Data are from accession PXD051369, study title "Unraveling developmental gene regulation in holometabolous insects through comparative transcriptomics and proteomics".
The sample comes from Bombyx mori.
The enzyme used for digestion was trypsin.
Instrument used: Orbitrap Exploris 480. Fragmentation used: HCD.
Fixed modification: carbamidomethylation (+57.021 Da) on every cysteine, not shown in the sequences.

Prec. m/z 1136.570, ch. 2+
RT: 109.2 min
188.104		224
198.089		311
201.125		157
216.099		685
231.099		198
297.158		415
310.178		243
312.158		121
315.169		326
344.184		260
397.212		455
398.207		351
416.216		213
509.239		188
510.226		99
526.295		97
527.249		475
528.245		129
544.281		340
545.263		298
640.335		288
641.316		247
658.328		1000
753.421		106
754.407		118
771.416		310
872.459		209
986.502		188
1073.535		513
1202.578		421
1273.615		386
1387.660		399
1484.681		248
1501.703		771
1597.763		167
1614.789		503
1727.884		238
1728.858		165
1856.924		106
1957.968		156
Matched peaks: 310.18 is y2; 397.21 is y3; 544.28 is y4; 658.33 is y5; 872.46 is y7; 986.50 is y8; 1073.54 is y9; 1202.58 is y10; 1273.62 is y11; 1387.66 is y12; 1727.88 is y15; 1856.92 is y16; 1957.97 is y17; 216.10 is b2; 315.17 is b3; 416.22 is b4; 545.26 is b5; 1728.86 is b16; 198.09 is b2-H2O; 297.16 is b3-H2O; 398.21 is b4-H2O; 527.25 is b5-H2O; 640.34 is b6-H2O; 641.32 is b6-NH3; 753.42 is b7-H2O; 754.41 is b7-NH3; 188.10 is a2; 201.13 is internal-TV; 231.10 is internal-TE; 344.18 is internal-TEL
Putative peptide: NTVTELLNNAESNTINFSYK
Chance of being right: 99%
Competing matches: -
Share of listed intensity explained: 78% | Cleavages seen: 14 of 19 | Residues whose order the peaks leave open: N1-T2, L6-N8, T14-I15, Y19-K20